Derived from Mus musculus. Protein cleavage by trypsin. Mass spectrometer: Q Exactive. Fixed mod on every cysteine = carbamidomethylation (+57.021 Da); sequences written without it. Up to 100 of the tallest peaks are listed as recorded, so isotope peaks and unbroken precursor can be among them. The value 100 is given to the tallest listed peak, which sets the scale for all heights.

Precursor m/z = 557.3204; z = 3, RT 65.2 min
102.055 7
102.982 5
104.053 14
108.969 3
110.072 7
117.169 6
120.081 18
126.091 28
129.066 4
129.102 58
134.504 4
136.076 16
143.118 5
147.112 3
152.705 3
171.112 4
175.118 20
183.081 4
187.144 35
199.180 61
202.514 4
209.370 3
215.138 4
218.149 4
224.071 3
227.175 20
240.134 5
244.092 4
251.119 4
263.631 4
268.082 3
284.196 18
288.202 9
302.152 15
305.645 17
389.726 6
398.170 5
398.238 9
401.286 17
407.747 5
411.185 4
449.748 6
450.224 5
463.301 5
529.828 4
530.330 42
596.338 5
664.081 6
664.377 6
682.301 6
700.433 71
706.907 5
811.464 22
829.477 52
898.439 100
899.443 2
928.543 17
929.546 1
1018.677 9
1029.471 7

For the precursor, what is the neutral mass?
1668.939 Da; that is (m/z − 1.00728) times 3.

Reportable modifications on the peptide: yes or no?
Yes - acetylation on K9.

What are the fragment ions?
102.055 a1, 126.091 immonium K(ac)-17, 143.118 immonium K(ac), 175.118 y1, 240.134 b2-18, 288.202 y2, 401.286 y3, 530.330 y4, 596.338 b5-18, 700.433 y5, 706.907 y11^2, 811.464 y6-18, 829.477 y6, 928.543 y7, 929.546 y7+i

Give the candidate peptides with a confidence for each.
EKKLDQVEK[+42.0106]ELLR
P(correct): 0.99

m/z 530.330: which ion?
At m/z 530.330 the ion is y4, which denotes the last 4 residues (ELLR), charge 1+.

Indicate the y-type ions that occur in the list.
y1, y2, y3, y4, y5, y6, y7 and y11.

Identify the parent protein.
ATP synthase peripheral stalk subunit OSCP, mitochondrial (Atp5po, Q9DB20), residues 52 to 64.